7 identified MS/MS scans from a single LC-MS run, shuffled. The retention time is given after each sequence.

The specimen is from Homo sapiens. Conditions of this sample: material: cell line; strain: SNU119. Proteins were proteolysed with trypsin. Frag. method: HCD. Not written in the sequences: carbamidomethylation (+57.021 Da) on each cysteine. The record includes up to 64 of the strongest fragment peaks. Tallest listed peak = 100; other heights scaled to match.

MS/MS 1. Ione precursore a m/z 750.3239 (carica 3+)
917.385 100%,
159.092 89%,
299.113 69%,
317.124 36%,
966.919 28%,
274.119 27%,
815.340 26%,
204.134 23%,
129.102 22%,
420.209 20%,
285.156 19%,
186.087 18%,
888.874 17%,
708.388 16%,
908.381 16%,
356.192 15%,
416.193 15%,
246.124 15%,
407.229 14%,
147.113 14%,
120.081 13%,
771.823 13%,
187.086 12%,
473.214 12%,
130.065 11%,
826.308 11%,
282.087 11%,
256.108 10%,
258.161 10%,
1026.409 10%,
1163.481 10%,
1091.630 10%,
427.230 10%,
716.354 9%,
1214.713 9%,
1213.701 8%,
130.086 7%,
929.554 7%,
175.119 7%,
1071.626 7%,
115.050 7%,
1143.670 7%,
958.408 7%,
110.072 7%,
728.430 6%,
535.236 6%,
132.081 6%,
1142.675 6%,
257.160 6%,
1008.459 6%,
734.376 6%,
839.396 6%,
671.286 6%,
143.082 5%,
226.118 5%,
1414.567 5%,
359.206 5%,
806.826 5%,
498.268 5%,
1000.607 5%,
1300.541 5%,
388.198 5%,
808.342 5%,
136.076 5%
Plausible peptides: {"[Carbamyl]-SWVGFSGGQHHTVCMDSEGK": "99%"}
Annotation:
y(1) 147.113
y(2) 204.134
y(4) 420.209
y(5) 535.236
y(7) 826.308
y(10) 1163.481
y(11) 1300.541
y(14)++ 771.823
y(15)++ 815.340
y(16)++ 888.874
y(17)++ 917.385
y(18)++ 966.919
b(2) 317.124
b(3) 416.193
b(4) 473.214
y(1)-H2O 129.102
y(1)-NH3 130.086
y(15)-NH3++ 806.826
y(17)-H2O++ 908.381
y(18)-NH3++ 958.408
b(2)-H2O 299.113
a(3) 388.198
int(GG) 115.050
int(GQ) 186.087
H immonium 110.072
F immonium 120.081
W immonium 159.092
Elution time: 124.3 minutes

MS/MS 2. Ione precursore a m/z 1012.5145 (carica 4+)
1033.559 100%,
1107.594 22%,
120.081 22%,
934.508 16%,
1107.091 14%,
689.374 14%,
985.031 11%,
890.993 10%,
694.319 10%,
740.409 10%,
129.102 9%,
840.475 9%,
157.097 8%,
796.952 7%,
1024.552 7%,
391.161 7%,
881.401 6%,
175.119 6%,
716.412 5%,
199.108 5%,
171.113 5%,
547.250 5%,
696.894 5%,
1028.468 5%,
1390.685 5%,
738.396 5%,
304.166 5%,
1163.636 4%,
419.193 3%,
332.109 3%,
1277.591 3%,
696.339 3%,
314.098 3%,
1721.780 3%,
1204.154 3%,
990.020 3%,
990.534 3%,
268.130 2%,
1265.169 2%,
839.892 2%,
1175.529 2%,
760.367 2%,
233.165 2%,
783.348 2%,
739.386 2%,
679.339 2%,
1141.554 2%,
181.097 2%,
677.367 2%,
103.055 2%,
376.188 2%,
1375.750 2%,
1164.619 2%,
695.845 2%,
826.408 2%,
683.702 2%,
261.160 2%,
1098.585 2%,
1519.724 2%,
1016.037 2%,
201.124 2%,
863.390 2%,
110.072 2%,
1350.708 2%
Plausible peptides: {"[Carbamyl]-LFDQFFGEHLLESDLFPTSTSLSPFYLRPPSFLR": "99%"}
Annotation:
y(1) 175.119
y(6) 716.412
y(11)++ 696.894
y(12)++ 740.409
y(13)++ 796.952
y(14)++ 840.475
y(15)++ 890.993
y(16)++ 934.508
y(17)++ 985.031
y(18)++ 1033.559
y(18)+++ 689.374
y(19)++ 1107.091
y(19)+++ 738.396
y(20)++ 1163.636
b(1) 157.097
b(2) 304.166
b(3) 419.193
b(4) 547.250
b(5) 694.319
b(10) 1277.591
b(11) 1390.685
b(11)++ 695.845
b(12) 1519.724
b(12)++ 760.367
b(14) 1721.780
y(11)-NH3 1375.750
y(18)-H2O++ 1024.552
y(19)-NH3++ 1098.585
a(1) 129.102
int(PT-CO) 171.113
int(PT-H2O) 181.097
int(PT) 199.108
int(SL) 201.124
int(LF-CO) 233.165
int(LF) 261.160
int(ESD-H2O) 314.098
int(ESD) 332.109
int(DLF) 376.188
int(FDQ) 391.161
H immonium 110.072
F immonium 120.081
y(19)++ iso1 1107.594
Elution time: 260.2 minutes

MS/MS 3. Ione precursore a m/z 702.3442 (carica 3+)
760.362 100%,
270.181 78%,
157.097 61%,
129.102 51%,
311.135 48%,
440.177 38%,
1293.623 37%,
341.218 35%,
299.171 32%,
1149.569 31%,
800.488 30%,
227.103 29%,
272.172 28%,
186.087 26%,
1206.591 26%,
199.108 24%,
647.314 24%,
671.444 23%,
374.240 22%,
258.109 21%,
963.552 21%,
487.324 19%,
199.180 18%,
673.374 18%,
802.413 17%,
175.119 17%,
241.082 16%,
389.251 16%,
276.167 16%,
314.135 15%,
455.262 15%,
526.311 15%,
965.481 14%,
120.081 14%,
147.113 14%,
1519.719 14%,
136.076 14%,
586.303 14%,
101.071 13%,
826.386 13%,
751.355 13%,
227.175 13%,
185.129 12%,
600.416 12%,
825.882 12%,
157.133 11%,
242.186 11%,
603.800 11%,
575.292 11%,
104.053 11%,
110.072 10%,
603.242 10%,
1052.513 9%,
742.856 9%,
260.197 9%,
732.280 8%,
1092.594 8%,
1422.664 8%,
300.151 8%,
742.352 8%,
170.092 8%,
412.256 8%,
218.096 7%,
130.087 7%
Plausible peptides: {"[Carbamyl]-LIANMPESGPSYEFHLTR": "99%"}
Annotation:
y(1) 175.119
y(2) 276.167
y(3) 389.251
y(4) 526.311
y(5) 673.374
y(6) 802.413
y(7) 965.481
y(8) 1052.513
y(9) 1149.569
y(9)++ 575.292
y(10) 1206.591
y(10)++ 603.800
y(11) 1293.623
y(11)++ 647.314
y(12) 1422.664
y(13) 1519.719
y(13)++ 760.362
y(14)++ 825.882
b(1) 157.097
b(2) 270.181
b(3) 341.218
b(4) 455.262
b(5) 586.303
y(13)-H2O++ 751.355
a(1) 129.102
a(2) 242.186
int(IA-CO) 157.133
int(IA) 185.129
int(AN) 186.087
int(PE-CO) 199.108
int(PE) 227.103
int(IAN) 299.171
int(PES) 314.135
M immonium 104.053
H immonium 110.072
F immonium 120.081
Y immonium 136.076
y(14)++ iso1 826.386
Elution time: 215.7 minutes

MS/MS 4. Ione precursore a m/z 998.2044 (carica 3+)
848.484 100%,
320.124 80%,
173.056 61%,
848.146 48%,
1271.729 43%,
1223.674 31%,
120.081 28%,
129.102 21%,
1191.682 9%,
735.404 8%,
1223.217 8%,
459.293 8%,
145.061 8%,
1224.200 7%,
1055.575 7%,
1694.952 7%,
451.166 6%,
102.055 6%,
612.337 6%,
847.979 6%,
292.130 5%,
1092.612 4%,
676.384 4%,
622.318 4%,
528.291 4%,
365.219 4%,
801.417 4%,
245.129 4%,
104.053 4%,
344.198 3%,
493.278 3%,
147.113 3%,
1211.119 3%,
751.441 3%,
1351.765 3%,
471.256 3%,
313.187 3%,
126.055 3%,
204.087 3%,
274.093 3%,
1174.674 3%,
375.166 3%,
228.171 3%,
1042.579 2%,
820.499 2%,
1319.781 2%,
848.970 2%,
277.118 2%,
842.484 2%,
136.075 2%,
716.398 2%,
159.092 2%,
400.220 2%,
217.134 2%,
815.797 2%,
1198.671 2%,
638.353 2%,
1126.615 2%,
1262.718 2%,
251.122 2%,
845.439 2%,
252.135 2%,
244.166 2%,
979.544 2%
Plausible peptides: {"[Carbamyl]-EFMPPGLQELIPFVKPAPIEQEPSKK": "99%"}
Annotation:
y(1) 147.113
y(4) 459.293
y(6) 716.398
y(7) 845.439
y(9) 1055.575
y(9)++ 528.291
y(10) 1126.615
y(11) 1223.674
y(11)++ 612.337
y(12) 1351.765
y(12)++ 676.384
y(15) 1694.952
y(15)++ 847.979
y(21)++ 1174.674
y(23)++ 1271.729
y(23)+++ 848.146
b(1) 173.056
b(2) 320.124
b(3) 451.166
y(1)-H2O 129.102
y(8)-NH3++ 471.256
y(23)-H2O++ 1262.718
a(1) 145.061
a(2) 292.130
int(PF-CO) 217.134
int(VK) 228.171
int(PF) 245.129
int(PPG) 252.135
int(PSK) 313.187
int(PFV) 344.198
int(PPGL) 365.219
int(PPGLQ) 493.278
int(PPGLQE) 622.318
int(PGLQEL) 638.353
E immonium 102.055
M immonium 104.053
F immonium 120.081
y(23)+++ iso1 848.484
Elution time: 246.3 minutes

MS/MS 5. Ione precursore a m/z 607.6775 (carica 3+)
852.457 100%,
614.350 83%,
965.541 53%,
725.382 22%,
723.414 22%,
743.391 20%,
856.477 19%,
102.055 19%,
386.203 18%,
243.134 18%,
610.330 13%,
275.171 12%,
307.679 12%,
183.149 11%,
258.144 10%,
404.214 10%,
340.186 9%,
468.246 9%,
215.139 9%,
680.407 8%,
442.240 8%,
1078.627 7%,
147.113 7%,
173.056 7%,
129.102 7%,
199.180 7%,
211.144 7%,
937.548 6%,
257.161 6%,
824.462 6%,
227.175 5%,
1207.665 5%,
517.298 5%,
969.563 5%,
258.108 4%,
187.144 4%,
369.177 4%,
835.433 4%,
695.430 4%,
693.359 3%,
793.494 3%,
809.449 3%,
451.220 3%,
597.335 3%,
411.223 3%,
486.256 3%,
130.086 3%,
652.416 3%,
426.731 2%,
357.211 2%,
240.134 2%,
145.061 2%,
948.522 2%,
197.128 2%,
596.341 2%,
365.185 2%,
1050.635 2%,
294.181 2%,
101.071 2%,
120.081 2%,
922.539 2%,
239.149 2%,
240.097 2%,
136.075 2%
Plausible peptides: {"[Carbamyl]-EIRPALELLEPIEQK": "99%"}
Annotation:
y(1) 147.113
y(2) 275.171
y(3) 404.214
y(4) 517.298
y(5) 614.350
y(5)++ 307.679
y(6) 743.391
y(7) 856.477
y(8) 969.563
b(1) 173.056
b(3) 442.240
b(5) 610.330
b(6) 723.414
b(7) 852.457
b(7)++ 426.731
b(8) 965.541
b(9) 1078.627
b(10) 1207.665
y(1)-H2O 129.102
y(1)-NH3 130.086
y(2)-H2O 257.161
y(3)-H2O 386.203
y(5)-H2O 596.341
y(6)-H2O 725.382
b(7)-NH3 835.433
b(8)-NH3 948.522
a(1) 145.061
a(2) 258.144
a(7) 824.462
a(8) 937.548
a(9) 1050.635
int(PI-CO) 183.149
int(LL-CO) 199.180
int(PI) 211.144
int(LE-CO) 215.139
int(LL) 227.175
int(EQ-H2O) 240.097
int(LE) 243.134
int(EQ) 258.108
int(LEP) 340.186
int(PALE) 411.223
int(PIEQ) 468.246
Q immonium 101.071
E immonium 102.055
Elution time: 227.8 minutes

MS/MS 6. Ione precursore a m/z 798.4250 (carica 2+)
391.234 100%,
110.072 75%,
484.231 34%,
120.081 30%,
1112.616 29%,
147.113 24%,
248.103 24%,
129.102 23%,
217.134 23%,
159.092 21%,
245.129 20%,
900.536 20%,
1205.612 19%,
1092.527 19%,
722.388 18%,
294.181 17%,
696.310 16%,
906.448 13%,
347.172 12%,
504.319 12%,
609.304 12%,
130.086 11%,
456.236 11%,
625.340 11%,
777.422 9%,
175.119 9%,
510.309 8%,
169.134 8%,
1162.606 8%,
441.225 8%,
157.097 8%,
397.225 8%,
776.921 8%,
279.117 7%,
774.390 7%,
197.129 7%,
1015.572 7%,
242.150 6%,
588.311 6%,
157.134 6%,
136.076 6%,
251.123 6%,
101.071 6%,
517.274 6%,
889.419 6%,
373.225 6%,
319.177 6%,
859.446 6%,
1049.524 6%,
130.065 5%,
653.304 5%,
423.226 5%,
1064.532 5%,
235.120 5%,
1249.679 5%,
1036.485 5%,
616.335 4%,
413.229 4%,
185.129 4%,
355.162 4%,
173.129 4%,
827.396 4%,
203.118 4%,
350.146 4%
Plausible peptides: {"[Carbamyl]-GFVHPDPLWIPFK": "99%"}
Annotation:
y(1) 147.113
y(2) 294.181
y(3) 391.234
y(4) 504.319
y(7) 900.536
y(9) 1112.616
y(10) 1249.679
y(10)++ 625.340
b(2) 248.103
b(3) 347.172
b(4) 484.231
b(6) 696.310
b(8) 906.448
b(9) 1092.527
b(10) 1205.612
y(1)-H2O 129.102
y(1)-NH3 130.086
y(3)-H2O 373.225
y(10)-H2O++ 616.335
a(3) 319.177
a(4) 456.236
a(9) 1064.532
int(PF-CO) 217.134
int(HP) 235.120
int(PF) 245.129
int(HPD) 350.146
int(PLW) 397.225
int(PDPL) 423.226
int(PLWI) 510.309
int(PDPLW) 609.304
int(PDPLWI) 722.388
H immonium 110.072
F immonium 120.081
W immonium 159.092
Elution time: 239.2 minutes

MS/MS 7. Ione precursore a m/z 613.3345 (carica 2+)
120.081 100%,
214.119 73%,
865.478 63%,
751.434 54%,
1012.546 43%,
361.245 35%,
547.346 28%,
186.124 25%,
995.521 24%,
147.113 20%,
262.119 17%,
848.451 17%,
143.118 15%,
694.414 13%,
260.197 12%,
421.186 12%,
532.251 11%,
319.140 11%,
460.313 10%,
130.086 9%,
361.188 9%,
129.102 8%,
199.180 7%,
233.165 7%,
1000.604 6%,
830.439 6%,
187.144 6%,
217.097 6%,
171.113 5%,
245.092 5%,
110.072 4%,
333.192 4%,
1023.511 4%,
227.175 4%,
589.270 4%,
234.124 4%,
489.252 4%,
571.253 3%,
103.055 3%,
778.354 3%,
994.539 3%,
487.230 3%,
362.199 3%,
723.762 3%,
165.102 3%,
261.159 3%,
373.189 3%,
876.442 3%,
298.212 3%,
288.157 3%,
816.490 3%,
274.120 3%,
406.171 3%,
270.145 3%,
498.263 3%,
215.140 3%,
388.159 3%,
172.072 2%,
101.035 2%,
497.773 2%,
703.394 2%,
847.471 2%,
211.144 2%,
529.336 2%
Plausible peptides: {"[Carbamyl]-GIFNGFSVTLK": "99%"}
Annotation:
y(1) 147.113
y(2) 260.197
y(3) 361.245
y(4) 460.313
y(5) 547.346
y(6) 694.414
y(7) 751.434
y(8) 865.478
y(9) 1012.546
b(1) 101.035
b(2) 214.119
b(3) 361.188
b(5) 532.251
y(1)-H2O 129.102
y(1)-NH3 130.086
y(5)-H2O 529.336
y(8)-H2O 847.471
y(8)-NH3 848.451
y(9)-H2O 994.539
y(9)-NH3 995.521
y(9)-H2O++ 497.773
y(9)-NH3++ 498.263
a(2) 186.124
a(3) 333.192
int(NG) 172.072
int(TL-CO) 187.144
int(TL) 215.140
int(IF-CO) 233.165
int(FN-CO) 234.124
int(IF) 261.159
int(FN) 262.119
int(SVT-H2O) 270.145
int(SVT) 288.157
int(FNG) 319.140
int(NGFS) 406.171
F immonium 120.081
Elution time: 236.2 minutes